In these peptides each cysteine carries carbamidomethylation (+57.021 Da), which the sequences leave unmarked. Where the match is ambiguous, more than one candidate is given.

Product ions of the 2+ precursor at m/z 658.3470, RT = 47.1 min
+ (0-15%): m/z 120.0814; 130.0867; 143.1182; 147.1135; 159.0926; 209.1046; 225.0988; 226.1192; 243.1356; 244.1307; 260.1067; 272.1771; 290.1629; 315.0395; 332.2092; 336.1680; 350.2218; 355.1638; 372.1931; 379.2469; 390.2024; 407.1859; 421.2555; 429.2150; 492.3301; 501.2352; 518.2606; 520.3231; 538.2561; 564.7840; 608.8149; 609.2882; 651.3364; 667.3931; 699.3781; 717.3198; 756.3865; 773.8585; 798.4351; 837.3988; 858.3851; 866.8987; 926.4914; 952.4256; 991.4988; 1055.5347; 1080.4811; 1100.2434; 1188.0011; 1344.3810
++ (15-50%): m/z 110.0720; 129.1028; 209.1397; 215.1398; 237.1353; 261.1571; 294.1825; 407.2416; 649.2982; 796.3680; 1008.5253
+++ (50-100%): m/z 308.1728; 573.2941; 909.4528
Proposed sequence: VAHVLFMQENK, very strong
Modifications: none | Chemical formula: C59H94N16O16S | Precursor neutral mass: 1314.679 Da
Matched peaks:
- 110.0720: H immonium
- 120.0814: F immonium
- 129.1028: y1-H2O
- 130.0867: y1-NH3
- 143.1182: a2
- 147.1135: y1
- 209.1046: AH internal
- 209.1397: HV-CO internal
- 237.1353: HV internal
- 244.1307: y2-NH3
- 260.1067: MQ internal
- 261.1571: y2
- 290.1629: b3-H2O
- 308.1728: b3
- 350.2218: HVL internal
- 372.1931: y3-H2O
- 379.2469: a4
- 390.2024: y3
- 407.2416: b4
- 421.2555: AHVL internal
- 492.3301: a5
- 501.2352: y4-NH3
- 518.2606: y4
- 520.3231: b5
- 564.7840: y9-NH3²⁺
- 573.2941: y9²⁺
- 608.8149: y10²⁺
- 649.2982: y5
- 667.3931: b6
- 796.3680: y6
- 798.4351: b7
- 909.4528: y7
- 926.4914: b8
- 991.4988: y8-NH3
- 1008.5253: y8
- 1055.5347: b9

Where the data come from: The material is from Homo sapiens. Dissociation method: HCD.